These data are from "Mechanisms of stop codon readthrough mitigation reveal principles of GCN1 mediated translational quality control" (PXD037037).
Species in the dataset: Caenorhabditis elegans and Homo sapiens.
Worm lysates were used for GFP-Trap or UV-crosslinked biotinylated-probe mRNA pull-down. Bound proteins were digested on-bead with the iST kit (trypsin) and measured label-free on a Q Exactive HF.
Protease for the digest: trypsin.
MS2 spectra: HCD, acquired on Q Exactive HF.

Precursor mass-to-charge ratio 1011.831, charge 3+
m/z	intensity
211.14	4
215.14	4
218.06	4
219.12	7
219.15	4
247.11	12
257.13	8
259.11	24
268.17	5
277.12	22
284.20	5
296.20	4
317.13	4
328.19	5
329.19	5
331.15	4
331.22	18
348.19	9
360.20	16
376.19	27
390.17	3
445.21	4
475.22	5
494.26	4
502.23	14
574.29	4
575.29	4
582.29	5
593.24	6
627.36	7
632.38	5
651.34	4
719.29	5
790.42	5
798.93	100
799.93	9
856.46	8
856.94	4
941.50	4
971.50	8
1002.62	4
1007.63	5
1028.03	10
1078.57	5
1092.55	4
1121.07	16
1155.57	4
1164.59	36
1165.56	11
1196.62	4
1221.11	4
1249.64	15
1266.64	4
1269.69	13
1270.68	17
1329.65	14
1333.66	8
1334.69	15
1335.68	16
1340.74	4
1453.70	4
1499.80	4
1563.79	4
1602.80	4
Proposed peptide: (ac)-SFVC(cam)GISGELTEDPVVSQVSGHIFDRR - 0.99
PTMs: acetylation on the N-terminus and carbamidomethylation on C4
Chemical formula: C131H205N37O44S
Matched intensity: 56%
Bonds covered: 14 of 26
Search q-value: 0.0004
Protein match: Pre-mRNA-processing factor 19 (prp-19, Q10051)
Location: 2-28
Order not shown by the fragments: S1-F2, T11-D13, S17-V19, S20-D25
Ion assignments: int. LT 215.14; int. C(cam)G 218.06; b2-H2O 259.11; b2 277.12; int. PVV 296.20; int. VC(cam)G 317.13; y2 331.22; a3 348.19; b3 376.19; y8²⁺ 494.26; b5 593.24; y11²⁺ 651.34; y14-NH3²⁺ 790.42; y14²⁺ 798.93; y17²⁺ 971.50; y18²⁺ 1028.03; y19²⁺ 1092.55; y20²⁺ 1121.07; y21-H2O²⁺ 1155.57; y21²⁺ 1164.59; y22²⁺ 1221.11; y23²⁺ 1249.64; y24²⁺ 1329.65; y13 1499.80